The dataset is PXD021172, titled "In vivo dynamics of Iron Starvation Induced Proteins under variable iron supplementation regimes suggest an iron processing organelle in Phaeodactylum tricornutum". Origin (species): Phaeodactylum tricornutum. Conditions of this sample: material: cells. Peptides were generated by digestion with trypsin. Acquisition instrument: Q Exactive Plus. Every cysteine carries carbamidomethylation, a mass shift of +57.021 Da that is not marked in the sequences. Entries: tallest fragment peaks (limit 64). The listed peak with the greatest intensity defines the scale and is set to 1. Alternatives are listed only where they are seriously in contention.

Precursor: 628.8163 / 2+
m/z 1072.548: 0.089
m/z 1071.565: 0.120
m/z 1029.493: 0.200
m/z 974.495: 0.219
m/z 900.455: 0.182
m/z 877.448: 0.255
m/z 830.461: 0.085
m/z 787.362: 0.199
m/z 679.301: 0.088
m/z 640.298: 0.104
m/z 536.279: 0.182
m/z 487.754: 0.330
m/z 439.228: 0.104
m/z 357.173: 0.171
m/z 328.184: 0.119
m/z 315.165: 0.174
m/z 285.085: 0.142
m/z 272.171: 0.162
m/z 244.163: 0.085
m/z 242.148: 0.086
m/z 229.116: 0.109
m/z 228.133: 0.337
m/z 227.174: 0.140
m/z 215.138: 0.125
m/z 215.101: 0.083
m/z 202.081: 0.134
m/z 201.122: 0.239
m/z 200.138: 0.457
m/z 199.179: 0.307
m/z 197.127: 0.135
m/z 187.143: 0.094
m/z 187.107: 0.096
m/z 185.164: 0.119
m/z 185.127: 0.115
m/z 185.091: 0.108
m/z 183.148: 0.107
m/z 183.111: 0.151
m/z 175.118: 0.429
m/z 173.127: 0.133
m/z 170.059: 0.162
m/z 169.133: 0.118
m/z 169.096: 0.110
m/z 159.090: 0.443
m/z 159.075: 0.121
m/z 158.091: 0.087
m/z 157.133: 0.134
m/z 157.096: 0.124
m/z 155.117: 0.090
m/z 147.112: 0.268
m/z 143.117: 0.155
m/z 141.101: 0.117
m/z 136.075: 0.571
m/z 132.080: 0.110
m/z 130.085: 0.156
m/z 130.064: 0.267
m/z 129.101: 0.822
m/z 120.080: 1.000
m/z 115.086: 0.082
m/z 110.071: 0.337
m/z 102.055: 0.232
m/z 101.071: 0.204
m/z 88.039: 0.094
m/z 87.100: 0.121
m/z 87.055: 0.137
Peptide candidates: {"NLELFTNSYR": "confident, 99%"}
Formula: C56H85N15O18; Calculated monoisotopic mass: 1255.6197 Da; Matched intensity: 33%; Backbone bonds with an ion: 5 of 9; Protein match: ABC transmembrane type-1 domain-containing protein (PTTT1_LOCUS23370, A0A8J9X2K7); Taxon: Phaeodactylum tricornutum; Precursor neutral mass: 1255.618 Da
What each peak is: a1 at 87.055 | imm. E at 102.055 | imm. F at 120.080 | imm. Y at 136.075 | y1-17 at 158.091 | y1 at 175.118 | a2 at 200.138 | b2 at 228.133 | b3 at 357.173 | y5 at 640.298 | y6 at 787.362 | y7 at 900.455 | y8 at 1029.493